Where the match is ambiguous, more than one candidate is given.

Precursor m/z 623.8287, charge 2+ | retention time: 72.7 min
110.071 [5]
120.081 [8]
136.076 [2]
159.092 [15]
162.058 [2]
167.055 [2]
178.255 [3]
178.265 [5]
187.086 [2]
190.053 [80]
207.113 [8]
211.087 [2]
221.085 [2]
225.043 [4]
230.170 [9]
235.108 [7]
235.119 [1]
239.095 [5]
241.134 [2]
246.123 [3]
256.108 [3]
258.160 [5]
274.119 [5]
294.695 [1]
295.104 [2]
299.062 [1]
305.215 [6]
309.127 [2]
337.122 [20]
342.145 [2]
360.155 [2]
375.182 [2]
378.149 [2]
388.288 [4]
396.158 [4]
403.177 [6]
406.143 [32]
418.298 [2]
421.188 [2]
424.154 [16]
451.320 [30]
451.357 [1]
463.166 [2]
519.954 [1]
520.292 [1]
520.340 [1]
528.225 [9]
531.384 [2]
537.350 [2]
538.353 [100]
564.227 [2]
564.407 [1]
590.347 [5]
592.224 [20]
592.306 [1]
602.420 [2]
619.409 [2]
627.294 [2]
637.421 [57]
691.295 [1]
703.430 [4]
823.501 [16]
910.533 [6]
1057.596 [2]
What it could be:
1. [Acetyl]-M[Oxidation]FSWVSK[TMTpro] (99%)
Modified residues: acetylation on the N-terminus, oxidation on M1 and a TMTpro tag on K7; Chemical formula: C52[13C]7H88N10[15N]2O15S; Precursor error: +3.2 ppm; Cleavages seen: 6 of 6; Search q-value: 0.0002; Protein: EH domain-containing protein 1 (Ehd1, Q9WVK4); Taxon: Mus musculus; Order taken from the database: none
Annotation: 451.320 (y1 +K[TMTpro]) | 538.353 (y2 +S) | 637.421 (y3 +V) | 823.501 (y4 +W) | 910.533 (y5 +S) | 1057.596 (y6 +F) | 190.053 (b1 +[Acetyl]-M[Oxidation]) | 337.122 (b2 +F) | 424.154 (b3 +S) | 520.340 (y2-H2O) | 619.409 (y3-H2O) | 360.155 (b3-CH4SO) | 406.143 (b3-H2O) | 592.224 (b4-H2O) | 691.295 (b5-H2O) | 162.058 (a1) | 309.127 (a2) | 396.158 (a3) | 207.113 (int(FS-CO)) | 235.108 (int(FS)) | 246.123 (int(SW-CO)) | 256.108 (int(SW-H2O)) | 274.119 (int(SW)) | 403.177 (int(FSW-H2O)) | 421.188 (int(FSW)) | 120.081 (imm(F)) | 159.092 (imm(W)) | 305.215 (intact tag)

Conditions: The sample comes from Mus musculus. The digest was prepared with trypsin. Acquisition details: instrument Orbitrap Fusion Lumos, fragmentation HCD.